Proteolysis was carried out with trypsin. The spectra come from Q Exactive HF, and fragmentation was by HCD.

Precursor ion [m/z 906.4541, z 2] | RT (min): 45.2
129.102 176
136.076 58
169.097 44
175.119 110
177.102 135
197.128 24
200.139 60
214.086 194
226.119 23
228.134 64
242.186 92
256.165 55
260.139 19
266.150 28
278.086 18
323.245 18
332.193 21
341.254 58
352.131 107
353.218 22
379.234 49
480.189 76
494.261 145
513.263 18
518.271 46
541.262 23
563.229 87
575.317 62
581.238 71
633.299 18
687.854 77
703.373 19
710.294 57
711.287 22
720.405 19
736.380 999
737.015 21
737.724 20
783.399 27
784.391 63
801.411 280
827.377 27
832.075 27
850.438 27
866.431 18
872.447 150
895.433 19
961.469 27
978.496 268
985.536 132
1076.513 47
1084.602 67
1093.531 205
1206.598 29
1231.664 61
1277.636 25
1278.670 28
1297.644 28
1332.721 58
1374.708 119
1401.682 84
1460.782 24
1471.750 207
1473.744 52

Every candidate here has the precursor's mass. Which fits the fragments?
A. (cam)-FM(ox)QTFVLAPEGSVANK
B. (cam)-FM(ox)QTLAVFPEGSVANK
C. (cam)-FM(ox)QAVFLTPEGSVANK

Chosen: A ((cam)-FM(ox)QTFVLAPEGSVANK). The b and y ions that match come to 13 for A, 9 for B and 7 for C.

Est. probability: 0.90
Peak identities: 129.102 y1-H2O, 177.102 a1, 332.193 y3, 352.131 b2, 480.189 b3, 541.262 PEGSVA internal, 563.229 b4-H2O, 575.317 y6, 581.238 b4, 710.294 b5-H2O, 711.287 b5-NH3, 783.399 y8-H2O, 784.391 y8-NH3, 801.411 y8, 827.377 b6, 872.447 y9, 985.536 y10, 1084.602 y11, 1231.664 y12, 1332.721 y13, 1460.782 y14